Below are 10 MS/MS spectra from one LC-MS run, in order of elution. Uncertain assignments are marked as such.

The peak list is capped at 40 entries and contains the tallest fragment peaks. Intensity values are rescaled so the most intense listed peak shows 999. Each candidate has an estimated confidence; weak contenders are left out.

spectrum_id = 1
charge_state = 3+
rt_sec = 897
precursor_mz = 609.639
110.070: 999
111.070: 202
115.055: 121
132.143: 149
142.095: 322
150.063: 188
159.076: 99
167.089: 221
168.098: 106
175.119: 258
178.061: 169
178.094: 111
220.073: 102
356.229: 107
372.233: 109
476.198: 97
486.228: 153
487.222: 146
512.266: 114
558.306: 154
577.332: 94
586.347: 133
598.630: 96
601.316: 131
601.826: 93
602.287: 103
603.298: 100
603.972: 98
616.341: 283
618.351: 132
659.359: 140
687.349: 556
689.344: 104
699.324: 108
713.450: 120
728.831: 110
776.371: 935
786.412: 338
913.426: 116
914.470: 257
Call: (+229.16)-AEGAEVAGHC(+57.02)GEGVVR
Probability: 0.99
PTMs: a TMT 6/10/11-plex tag on the N-terminus and carbamidomethylation on C10
Protein match: RNA helicase (HaLaN_11989, A0A699Z259)
Matched peaks: 110.070 imm H | 175.119 y1 | 356.229 y3-NH3 | 558.306 b4 | 616.341 y6 | 687.349 b5 | 699.324 b12(2+) | 776.371 y7 | 786.412 b6 | 913.426 y8 | 914.470 b8

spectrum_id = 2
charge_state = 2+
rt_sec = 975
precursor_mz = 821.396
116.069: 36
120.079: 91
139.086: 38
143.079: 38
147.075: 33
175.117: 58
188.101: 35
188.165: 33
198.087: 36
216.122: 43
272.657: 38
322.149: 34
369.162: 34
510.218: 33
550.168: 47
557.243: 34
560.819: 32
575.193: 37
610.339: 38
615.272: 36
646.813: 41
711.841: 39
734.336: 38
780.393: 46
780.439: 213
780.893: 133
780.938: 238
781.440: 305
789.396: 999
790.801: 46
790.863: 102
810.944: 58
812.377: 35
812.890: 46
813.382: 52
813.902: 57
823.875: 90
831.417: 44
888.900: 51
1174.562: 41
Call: (+229.16)-NNTGSQVQDFM(+15.99)R
Probability: 0.90
PTMs: a TMT 6/10/11-plex tag on the N-terminus and oxidation on M11
Matched peaks: 120.079 imm F | 175.117 y1 | 322.149 y2 | 789.396 p-CH4SO(2+) | 812.377 p-H2O(2+) | 812.890 p-NH3(2+) | 831.417 b6

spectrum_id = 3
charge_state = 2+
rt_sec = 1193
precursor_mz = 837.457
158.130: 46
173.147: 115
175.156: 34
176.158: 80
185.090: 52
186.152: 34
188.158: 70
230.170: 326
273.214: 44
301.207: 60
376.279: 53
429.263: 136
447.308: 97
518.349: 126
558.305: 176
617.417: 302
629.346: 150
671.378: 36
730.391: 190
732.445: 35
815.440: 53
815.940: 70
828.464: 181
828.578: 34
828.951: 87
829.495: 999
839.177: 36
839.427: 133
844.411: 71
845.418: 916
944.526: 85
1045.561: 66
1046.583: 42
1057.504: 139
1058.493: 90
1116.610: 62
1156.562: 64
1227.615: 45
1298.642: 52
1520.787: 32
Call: (+229.16)-AQEATDPDVAAK(+229.16)
Probability: 0.99
PTMs: a TMT 6/10/11-plex tag on the N-terminus and a TMT 6/10/11-plex tag on K12
Matched peaks: 230.170 tag ion | 273.214 a1 | 301.207 b1 | 376.279 y1 | 429.263 b2 | 447.308 y2 | 518.349 y3 | 558.305 b3 | 617.417 y4 | 629.346 b4 | 730.391 b5 | 732.445 y5 | 828.464 p-H2O(2+) | 828.951 p-NH3(2+) | 829.495 y6 | 845.418 b6 | 944.526 y7 | 1045.561 y8 | 1057.504 b8 | 1116.610 y9 | 1156.562 b9 | 1227.615 b10 | 1298.642 b11

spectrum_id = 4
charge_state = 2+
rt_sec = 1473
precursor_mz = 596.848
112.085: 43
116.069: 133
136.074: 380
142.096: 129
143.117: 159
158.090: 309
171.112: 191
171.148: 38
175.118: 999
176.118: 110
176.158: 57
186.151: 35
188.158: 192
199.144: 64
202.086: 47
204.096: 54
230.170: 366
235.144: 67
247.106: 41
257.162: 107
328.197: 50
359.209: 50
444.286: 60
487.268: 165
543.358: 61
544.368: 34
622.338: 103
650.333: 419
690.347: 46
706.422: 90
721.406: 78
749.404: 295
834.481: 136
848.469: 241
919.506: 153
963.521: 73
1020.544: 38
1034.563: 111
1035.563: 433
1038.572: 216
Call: (+229.16)-EQYVVAVR
Probability: 0.99
PTMs: a TMT 6/10/11-plex tag on the N-terminus
Matched peaks: 112.085 imm R-NH3 | 136.074 imm Y | 143.117 internal VA-CO | 158.090 y1-NH3 | 171.112 internal VA | 171.148 internal VV-CO | 175.118 y1 | 199.144 internal VV | 230.170 tag ion | 257.162 y2-NH3 | 328.197 y3-NH3 | 359.209 b1 | 444.286 y4 | 487.268 b2 | 543.358 y5 | 622.338 a3 | 650.333 b3 | 706.422 y6 | 721.406 a4 | 749.404 b4 | 834.481 y7 | 848.469 b5 | 919.506 b6

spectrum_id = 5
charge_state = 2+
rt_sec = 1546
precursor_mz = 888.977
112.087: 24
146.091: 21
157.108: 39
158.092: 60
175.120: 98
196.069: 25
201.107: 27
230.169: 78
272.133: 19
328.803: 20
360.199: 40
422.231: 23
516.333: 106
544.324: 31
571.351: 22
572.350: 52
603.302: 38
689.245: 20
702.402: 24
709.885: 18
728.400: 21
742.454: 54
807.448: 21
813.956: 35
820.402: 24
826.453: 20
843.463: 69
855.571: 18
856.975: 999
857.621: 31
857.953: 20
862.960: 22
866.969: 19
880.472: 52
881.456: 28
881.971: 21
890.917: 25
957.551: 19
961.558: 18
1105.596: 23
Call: (+229.16)-GGTVM(+15.99)ESQGILVANR
Probability: 0.90
PTMs: a TMT 6/10/11-plex tag on the N-terminus and oxidation on M5
Protein match: ATP phosphoribosyltransferase (HaLaN_17237, A0A699ZNT6)
Matched peaks: 112.087 imm R-NH3 | 157.108 y1-H2O | 158.092 y1-NH3 | 175.120 y1 | 230.169 tag ion | 272.133 y2-NH3 | 360.199 y3 | 516.333 a4 | 544.324 b4 | 572.350 y5 | 742.454 y7 | 820.402 b6 | 856.975 p-CH4SO(2+) | 880.472 p-NH3(2+) | 957.551 y9

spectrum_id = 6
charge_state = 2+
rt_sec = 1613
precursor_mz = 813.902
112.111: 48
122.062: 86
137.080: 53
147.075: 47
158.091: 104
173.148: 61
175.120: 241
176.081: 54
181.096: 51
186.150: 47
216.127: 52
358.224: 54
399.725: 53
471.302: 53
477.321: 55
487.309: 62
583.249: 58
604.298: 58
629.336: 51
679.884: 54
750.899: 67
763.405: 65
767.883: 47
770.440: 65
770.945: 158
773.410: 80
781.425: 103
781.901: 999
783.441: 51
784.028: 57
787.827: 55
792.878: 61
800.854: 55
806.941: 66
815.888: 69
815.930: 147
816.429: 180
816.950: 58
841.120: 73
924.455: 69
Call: (+229.16)-QLEQYEDAVM(+15.99)R
Probability: 0.60
Alternative assignments: (+229.16)-GASNTMSRHHSGR (0.10); something else (0.30)
The evidence is split between these peptides.
Matched peaks, taking the likeliest candidate: 158.091 y1-NH3 | 175.120 y1 | 358.224 b1 | 781.901 p-CH4SO(2+)

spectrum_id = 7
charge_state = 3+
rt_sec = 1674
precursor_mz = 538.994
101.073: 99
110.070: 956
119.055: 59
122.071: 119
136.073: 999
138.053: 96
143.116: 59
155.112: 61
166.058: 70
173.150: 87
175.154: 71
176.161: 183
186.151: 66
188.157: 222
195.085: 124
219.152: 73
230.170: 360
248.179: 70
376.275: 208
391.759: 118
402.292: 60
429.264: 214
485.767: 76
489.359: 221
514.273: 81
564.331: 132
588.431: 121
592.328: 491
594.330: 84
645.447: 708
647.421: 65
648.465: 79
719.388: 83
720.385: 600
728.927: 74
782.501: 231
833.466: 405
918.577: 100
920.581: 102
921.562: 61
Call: (+229.16)-QAYQLHGVLK(+229.16)
Probability: 0.99
PTMs: a TMT 6/10/11-plex tag on the N-terminus and a TMT 6/10/11-plex tag on K10
Protein match: assimilatory sulfite reductase (ferredoxin) (HaLaN_28948, A0A6A0AC33)
Matched peaks: 110.070 imm H | 136.073 imm Y | 195.085 internal HG | 230.170 tag ion | 376.275 y1 | 391.759 y5(2+) | 429.264 b2 | 485.767 b6(2+) | 489.359 y2 | 514.273 b7(2+) | 564.331 a3 | 588.431 y3 | 592.328 b3 | 645.447 y4 | 720.385 b4 | 782.501 y5 | 833.466 b5

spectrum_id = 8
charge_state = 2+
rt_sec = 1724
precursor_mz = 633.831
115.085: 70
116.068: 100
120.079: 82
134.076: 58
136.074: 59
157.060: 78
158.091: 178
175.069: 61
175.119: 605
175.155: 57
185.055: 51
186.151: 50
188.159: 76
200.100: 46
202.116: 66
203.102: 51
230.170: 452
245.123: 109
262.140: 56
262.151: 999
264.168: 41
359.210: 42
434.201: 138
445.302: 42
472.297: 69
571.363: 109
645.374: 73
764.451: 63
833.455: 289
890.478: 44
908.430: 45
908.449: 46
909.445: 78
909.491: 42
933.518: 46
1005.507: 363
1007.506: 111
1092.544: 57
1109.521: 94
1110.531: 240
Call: (+229.16)-EIVFDGDSR
Probability: 0.99
PTMs: a TMT 6/10/11-plex tag on the N-terminus
Protein match: RuBisCO large subunit-binding protein subunit alpha, chloroplastic (HaLaN_25498, A0A6A0A079)
Matched peaks: 120.079 imm F | 158.091 y1-NH3 | 175.119 y1 | 230.170 tag ion | 245.123 y2-NH3 | 262.151 y2 | 359.210 b1 | 434.201 y4 | 472.297 b2 | 571.363 b3 | 833.455 b5 | 890.478 b6 | 908.449 y8 | 1005.507 b7 | 1092.544 b8

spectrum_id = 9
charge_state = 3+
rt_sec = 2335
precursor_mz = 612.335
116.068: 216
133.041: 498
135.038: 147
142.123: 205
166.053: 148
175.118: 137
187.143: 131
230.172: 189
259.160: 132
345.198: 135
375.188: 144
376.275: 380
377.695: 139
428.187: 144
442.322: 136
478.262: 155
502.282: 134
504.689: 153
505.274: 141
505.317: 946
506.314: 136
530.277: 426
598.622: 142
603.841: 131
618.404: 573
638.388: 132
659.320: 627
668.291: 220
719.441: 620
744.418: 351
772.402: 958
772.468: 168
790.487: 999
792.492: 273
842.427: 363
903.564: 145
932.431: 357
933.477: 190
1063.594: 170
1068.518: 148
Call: (+229.16)-DGQEIC(+57.02)IATLEK(+229.16)
Probability: 0.99
PTMs: a TMT 6/10/11-plex tag on the N-terminus, carbamidomethylation on C6 and a TMT 6/10/11-plex tag on K12
Matched peaks: 133.041 imm C(cam) | 230.172 tag ion | 345.198 b1 | 376.275 y1 | 502.282 a3 | 505.317 y2 | 530.277 b3 | 618.404 y3 | 659.320 b4 | 719.441 y4 | 772.402 b5 | 772.468 y5-H2O | 790.487 y5 | 903.564 y6 | 932.431 b6 | 1063.594 y7

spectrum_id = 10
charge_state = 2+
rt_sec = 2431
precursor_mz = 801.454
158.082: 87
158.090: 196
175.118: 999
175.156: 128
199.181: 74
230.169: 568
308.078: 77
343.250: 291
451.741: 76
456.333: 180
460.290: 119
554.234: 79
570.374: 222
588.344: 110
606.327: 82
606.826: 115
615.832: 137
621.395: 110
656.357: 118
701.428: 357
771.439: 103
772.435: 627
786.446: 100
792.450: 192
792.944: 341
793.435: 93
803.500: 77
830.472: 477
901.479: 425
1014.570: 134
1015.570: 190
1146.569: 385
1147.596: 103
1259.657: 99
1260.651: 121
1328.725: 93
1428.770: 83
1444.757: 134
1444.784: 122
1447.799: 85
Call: (+229.16)-LINSDEIQSVVR
Probability: 0.99
PTMs: a TMT 6/10/11-plex tag on the N-terminus
Protein match: Component of cytosolic 80S ribosome and 60S large subunit (HaLaN_20485, A0A699ZVZ8)
Matched peaks: 158.090 y1-NH3 | 175.118 y1 | 230.169 tag ion | 343.250 b1 | 456.333 b2 | 460.290 y4 | 570.374 b3 | 588.344 y5 | 701.428 y6 | 772.435 b5 | 792.450 p-H2O(2+) | 792.944 p-NH3(2+) | 830.472 y7 | 901.479 b6 | 1014.570 b7 | 1146.569 y10 | 1259.657 y11 | 1260.651 y11+i | 1328.725 b10

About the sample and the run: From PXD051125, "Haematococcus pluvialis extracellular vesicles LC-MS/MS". Conditions of this sample: organism: Haematococcus pluvialis; material: extracellular vesicles from culture medium; treatment: high light (350 µmol/m2/s) and sodium acetate (45 mM) stress; extract: exosome protein extraction kit, tryptic peptides; method: TMT labelling, HPLC fractionation, LC-MS/MS. Cleavage enzyme: trypsin.